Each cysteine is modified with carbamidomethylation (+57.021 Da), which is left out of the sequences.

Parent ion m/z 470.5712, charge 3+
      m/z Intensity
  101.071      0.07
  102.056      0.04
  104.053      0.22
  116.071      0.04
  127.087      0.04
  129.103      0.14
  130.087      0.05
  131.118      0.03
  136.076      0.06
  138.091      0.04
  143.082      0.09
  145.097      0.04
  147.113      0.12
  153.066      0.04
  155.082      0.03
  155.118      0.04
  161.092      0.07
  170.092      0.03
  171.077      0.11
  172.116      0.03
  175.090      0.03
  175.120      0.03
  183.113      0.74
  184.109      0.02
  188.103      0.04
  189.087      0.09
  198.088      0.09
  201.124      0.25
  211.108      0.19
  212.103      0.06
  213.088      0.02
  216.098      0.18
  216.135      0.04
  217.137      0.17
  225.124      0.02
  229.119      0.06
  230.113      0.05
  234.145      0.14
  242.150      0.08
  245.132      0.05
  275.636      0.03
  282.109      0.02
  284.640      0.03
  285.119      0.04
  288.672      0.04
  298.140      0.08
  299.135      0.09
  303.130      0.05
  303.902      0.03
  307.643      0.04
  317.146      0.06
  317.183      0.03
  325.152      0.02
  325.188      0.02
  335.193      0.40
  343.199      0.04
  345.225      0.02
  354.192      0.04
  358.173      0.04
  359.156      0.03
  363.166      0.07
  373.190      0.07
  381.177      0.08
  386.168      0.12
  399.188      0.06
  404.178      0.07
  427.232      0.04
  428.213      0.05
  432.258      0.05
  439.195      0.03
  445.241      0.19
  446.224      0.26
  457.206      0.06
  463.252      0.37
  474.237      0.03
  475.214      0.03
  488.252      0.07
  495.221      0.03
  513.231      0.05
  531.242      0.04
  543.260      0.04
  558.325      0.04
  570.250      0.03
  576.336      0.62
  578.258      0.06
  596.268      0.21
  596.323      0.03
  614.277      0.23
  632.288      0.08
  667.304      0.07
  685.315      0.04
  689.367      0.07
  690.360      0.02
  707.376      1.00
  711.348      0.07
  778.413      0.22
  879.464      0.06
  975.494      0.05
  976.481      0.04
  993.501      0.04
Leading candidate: EVSTNTAMIQTSK
Probability correct: 0.99
Mods: none; Formula: C57H100N16O23S; Calculated monoisotopic mass: 1408.6868 Da; Precursor mass error: +3.5 ppm; Backbone bonds with an ion: 10 of 12; Protein: Keratin, type I cytoskeletal 13 (KRT13, P13646); Position in protein: 306-318; Protein's organism: Homo sapiens; Measured neutral mass: 1408.692 Da; Stretches of unproven order: E1-V2, S3-T4
Peak annotations: [(147.113, "y1"), (234.145, "y2"), (335.193, "y3"), (463.252, "y4"), (576.336, "y5"), (288.672, "y5++"), (707.376, "y6"), (354.192, "y6++"), (778.413, "y7"), (879.464, "y8"), (993.501, "y9"), (229.119, "b2"), (531.242, "b5"), (632.288, "b6"), (129.103, "y1-H2O"), (130.087, "y1-NH3"), (216.135, "y2-H2O"), (317.183, "y3-H2O"), (445.241, "y4-H2O"), (446.224, "y4-NH3"), (558.325, "y5-H2O"), (689.367, "y6-H2O"), (975.494, "y9-H2O"), (976.481, "y9-NH3"), (488.252, "y9-H2O++"), (211.108, "b2-H2O"), (298.140, "b3-H2O"), (399.188, "b4-H2O"), (513.231, "b5-H2O"), (614.277, "b6-H2O"), (685.315, "b7-H2O"), (102.056, "a1"), (201.124, "a2"), (161.092, "internal ST-CO"), (171.077, "internal ST-H2O"), (188.103, "internal TN-CO"), (189.087, "internal ST"), (198.088, "internal TN-H2O"), (212.103, "internal QT-H2O"), (216.098, "internal TN"), (217.137, "internal MI-CO"), (230.113, "internal QT"), (242.150, "internal IQ"), (245.132, "internal MI"), (285.119, "internal STN-H2O"), (299.135, "internal TNT-H2O"), (303.130, "internal STN"), (317.146, "internal TNT"), (325.188, "internal IQT-H2O"), (343.199, "internal IQT"), (373.190, "internal MIQ"), (404.178, "internal STNT"), (474.237, "internal MIQT"), (101.071, "Imm-Q"), (104.053, "Imm-M")]

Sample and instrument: Sample organism: Homo sapiens. Cleaved with trypsin. The technique used to fragment the peptides was HCD.